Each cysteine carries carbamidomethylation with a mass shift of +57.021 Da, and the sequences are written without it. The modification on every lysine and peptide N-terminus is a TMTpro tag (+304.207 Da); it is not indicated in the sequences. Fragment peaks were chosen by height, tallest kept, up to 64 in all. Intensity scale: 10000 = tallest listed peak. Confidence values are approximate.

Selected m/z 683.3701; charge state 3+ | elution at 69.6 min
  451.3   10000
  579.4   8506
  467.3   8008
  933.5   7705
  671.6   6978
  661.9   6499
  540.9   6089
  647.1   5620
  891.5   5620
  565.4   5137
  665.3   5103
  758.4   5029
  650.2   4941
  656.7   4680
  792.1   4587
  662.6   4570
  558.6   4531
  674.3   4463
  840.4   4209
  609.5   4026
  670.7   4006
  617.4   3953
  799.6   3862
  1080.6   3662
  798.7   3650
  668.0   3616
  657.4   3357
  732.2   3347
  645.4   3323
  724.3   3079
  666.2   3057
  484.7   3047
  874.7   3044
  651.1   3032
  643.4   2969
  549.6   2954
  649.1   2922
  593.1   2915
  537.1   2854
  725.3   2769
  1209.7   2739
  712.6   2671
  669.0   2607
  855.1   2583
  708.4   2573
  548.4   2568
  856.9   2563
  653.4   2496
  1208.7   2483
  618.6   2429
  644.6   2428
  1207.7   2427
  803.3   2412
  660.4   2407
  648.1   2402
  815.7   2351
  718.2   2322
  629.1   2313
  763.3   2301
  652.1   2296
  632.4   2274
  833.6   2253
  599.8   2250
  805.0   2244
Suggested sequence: ILTSDVFQDCNK - almost certain, 99%
PTMs: only the fixed ones
Theoretical neutral mass: 2047.0905 Da
Precursor error: -1.0 ppm
Bonds covered: 7 of 11
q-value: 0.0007
Organism: Homo sapiens
Neutral mass: 2047.088 Da
Fragment assignments:
- y1, 451.3
- y2, 565.4
- y4, 840.4
- y6²⁺, 558.6
- y8²⁺, 665.3
- b3, 632.4
- b6, 933.5
- b6²⁺, 467.3
- b7, 1080.6
- b7²⁺, 540.9
- b8, 1208.7
- b11²⁺, 799.6
- b9-H2O²⁺, 653.4

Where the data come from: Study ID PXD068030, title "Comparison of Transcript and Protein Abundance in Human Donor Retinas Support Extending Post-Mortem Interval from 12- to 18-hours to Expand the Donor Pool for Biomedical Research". The sample material stems from Homo sapiens. Conditions of this sample: material: retina (macular punch inferior to fovea); mixed in multiplex: post-mortem interval 12 h and 18 h, 7 donors; fraction: high pH fraction 31% acetonitrile. The sample was digested using trypsin. The instrument in this experiment was Orbitrap Eclipse; ions were fragmented by CID. Low-resolution MS/MS; allow 0.5 m/z on fragment masses.